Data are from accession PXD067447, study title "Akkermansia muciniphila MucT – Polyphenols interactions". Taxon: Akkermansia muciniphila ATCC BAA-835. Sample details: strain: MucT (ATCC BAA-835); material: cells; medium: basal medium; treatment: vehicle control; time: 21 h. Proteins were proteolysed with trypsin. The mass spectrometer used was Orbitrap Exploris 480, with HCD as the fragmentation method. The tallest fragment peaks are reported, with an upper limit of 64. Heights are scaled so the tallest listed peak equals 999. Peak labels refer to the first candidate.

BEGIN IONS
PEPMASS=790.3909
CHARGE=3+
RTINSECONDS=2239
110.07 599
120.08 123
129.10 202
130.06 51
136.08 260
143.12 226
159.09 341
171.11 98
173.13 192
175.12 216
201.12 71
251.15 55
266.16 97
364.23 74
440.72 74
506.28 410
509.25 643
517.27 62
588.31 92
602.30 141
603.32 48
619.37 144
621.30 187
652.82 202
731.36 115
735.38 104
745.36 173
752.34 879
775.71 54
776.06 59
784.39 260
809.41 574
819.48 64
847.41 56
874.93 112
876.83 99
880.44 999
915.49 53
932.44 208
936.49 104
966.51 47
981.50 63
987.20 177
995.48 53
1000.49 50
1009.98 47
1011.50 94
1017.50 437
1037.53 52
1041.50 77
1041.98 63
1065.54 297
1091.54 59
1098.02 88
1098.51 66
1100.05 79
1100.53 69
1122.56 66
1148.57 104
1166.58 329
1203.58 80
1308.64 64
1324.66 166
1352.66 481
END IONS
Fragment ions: y1 = 175.12, y4 = 506.28, y5 = 621.30, y6 = 752.34, y7 = 880.44, y7++ = 440.72, y8 = 1017.50, y8++ = 509.25, y9 = 1203.58, y10++ = 652.82, y13++ = 847.41, b2 = 171.11, b8 = 936.49, b9 = 1065.54, b10 = 1166.58, b11 = 1352.66, b12++ = 745.36, b13++ = 809.41, b14++ = 874.93, b15++ = 932.44, b18++ = 1098.02, y16-NH3++ = 1009.98, b10-H2O = 1148.57, a2 = 143.12, a11 = 1324.66, precursor-H2O+++ = 784.39, int(HK) = 266.16, imm. H = 110.07, imm. F = 120.08, imm. Y = 136.08, imm. W = 159.09
Leading candidate: GIYGREIFETWHKMDSMIR
Est. probability: 99%
Mods: none
Chemical formula: C106H161N29O29S2
Bonds covered: 11 of 18
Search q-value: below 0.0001
Protein's organism: Akkermansia muciniphila
Order not fixed by the main ion series: G1-I2, Y3-E6, I7-F8, S16-I18